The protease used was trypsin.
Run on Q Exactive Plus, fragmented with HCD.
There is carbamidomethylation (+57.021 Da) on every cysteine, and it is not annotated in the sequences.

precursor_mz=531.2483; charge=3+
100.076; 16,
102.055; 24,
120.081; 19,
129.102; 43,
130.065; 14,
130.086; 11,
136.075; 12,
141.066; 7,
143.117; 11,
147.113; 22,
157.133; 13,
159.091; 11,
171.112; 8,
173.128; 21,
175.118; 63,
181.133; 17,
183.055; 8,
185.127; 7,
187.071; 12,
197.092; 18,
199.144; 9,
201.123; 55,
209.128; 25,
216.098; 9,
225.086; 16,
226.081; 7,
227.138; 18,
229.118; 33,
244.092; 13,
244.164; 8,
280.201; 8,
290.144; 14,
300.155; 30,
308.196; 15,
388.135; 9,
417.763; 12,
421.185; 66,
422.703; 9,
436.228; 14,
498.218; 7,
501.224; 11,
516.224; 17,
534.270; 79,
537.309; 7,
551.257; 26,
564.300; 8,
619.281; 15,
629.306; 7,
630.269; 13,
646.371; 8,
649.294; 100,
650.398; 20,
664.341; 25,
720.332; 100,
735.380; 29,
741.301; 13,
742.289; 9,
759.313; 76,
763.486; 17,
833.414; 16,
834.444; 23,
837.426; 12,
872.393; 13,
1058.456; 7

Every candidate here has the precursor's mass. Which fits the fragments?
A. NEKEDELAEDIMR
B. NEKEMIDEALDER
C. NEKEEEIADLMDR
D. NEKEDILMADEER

It's C: NEKEEEIADLMDR.

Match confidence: 99%
What each peak is:
- 175.118: y1
- 290.144: y2
- 421.185: y3
- 534.270: y4
- 649.294: y5
- 720.332: y6
- 833.414: y7
- 244.092: b2
- 501.224: b4
- 630.269: b5
- 759.313: b6
- 872.393: b7
- 1058.456: b9
- 226.081: b2-H2O
- 741.301: b6-H2O
- 742.289: b6-NH3
- 216.098: a2
- 157.133: int(IA-CO)
- 185.127: int(IA)
- 187.071: int(AD)
- 201.123: int(DL-CO)
- 229.118: int(DL)
- 300.155: int(IAD)
- 388.135: int(EEE)
- 516.224: int(EKEE)
- 102.055: imm(E)